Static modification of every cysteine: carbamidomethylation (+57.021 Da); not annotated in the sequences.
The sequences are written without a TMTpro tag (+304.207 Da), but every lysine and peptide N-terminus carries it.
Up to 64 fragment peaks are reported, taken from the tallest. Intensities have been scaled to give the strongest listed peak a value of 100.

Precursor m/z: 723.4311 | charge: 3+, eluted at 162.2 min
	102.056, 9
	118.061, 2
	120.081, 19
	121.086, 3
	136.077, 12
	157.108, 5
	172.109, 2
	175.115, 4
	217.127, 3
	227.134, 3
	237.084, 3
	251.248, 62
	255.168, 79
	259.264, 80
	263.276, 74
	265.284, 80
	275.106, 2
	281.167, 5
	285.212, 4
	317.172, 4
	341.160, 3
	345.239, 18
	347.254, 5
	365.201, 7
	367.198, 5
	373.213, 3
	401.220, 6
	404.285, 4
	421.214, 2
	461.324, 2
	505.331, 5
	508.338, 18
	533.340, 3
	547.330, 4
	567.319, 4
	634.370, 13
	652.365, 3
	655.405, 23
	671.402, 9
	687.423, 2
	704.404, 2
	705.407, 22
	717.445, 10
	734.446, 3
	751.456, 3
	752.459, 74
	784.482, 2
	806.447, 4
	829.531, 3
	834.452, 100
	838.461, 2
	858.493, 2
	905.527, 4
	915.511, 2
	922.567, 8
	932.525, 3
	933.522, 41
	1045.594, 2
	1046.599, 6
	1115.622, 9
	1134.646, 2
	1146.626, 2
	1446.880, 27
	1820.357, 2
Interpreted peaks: imm. E at 102.056, imm. F at 120.081, imm. F isotope at 121.086, b1+ at 404.285, b2+ at 505.331, y2+ at 508.338, b3+ at 634.370, y3+ at 655.405, b4+ at 705.407, y4-H2O+ at 734.446, y4+ at 752.459, b5+ at 834.452, y6-NH3+ at 905.527, b6-H2O+ at 915.511, y6+ at 922.567, b6+ at 933.522, b7+ at 1046.599, b8-H2O+ at 1115.622
ID: VTEAEVISLGLPFGK (secure, 99%)
Precursor error: -1.6 ppm
Share of listed intensity explained: 39%
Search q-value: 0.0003
Termini: one end was not made by the enzyme

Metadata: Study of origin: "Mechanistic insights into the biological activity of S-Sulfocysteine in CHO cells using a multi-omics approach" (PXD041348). Source species: Cricetulus griseus. Sample conditions: run type: fraction series; strain: CHO-K1 GS; material: cells; extract: tryptic peptides, high pH reversed-phase fraction; fraction: fraction 3. The protease here was trypsin. Source instrument: timsTOF Pro.